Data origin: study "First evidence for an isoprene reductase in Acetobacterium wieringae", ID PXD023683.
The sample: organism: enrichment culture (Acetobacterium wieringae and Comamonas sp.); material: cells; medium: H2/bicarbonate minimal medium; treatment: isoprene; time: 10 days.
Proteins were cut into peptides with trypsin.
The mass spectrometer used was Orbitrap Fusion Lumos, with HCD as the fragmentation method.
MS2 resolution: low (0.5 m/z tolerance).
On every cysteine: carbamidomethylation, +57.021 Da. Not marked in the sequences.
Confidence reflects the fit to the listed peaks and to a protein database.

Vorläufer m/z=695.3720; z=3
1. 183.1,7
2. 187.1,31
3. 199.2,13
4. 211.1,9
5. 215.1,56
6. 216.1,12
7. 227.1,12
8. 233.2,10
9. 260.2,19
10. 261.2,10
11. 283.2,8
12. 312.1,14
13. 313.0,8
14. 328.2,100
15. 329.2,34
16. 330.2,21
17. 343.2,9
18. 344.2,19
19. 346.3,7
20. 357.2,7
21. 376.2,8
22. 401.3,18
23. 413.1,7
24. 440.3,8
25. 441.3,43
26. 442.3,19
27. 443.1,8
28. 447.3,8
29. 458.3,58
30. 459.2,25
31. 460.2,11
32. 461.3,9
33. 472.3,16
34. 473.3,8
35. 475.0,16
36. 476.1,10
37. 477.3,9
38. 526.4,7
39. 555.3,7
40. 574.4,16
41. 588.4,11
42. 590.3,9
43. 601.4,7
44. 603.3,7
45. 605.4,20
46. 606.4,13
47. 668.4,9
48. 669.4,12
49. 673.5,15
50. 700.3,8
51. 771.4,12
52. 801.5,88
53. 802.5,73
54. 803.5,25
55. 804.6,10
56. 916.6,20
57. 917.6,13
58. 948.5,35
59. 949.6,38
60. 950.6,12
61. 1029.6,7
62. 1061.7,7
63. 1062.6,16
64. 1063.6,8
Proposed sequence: WVEDAVAVGQLNEVINTVK
Assignment confidence: almost certain
Chemical formula: C93H150N24O30; Theoretical neutral mass: 2083.0950 Da; Mass error: -0.4 ppm; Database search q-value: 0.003; Observed mass: 2083.094 Da; Residues the ladder does not order: V2-A5, V8-Q10, N12-E13, I15-K19
What each peak is: 949.6 = y18 2+ | 916.6 = y8 | 574.4 = y5 | 673.5 = y6 | 917.6 = y8 isotope | 771.4 = b7 | 700.3 = b6 | 1029.6 = y9 | 601.4 = b5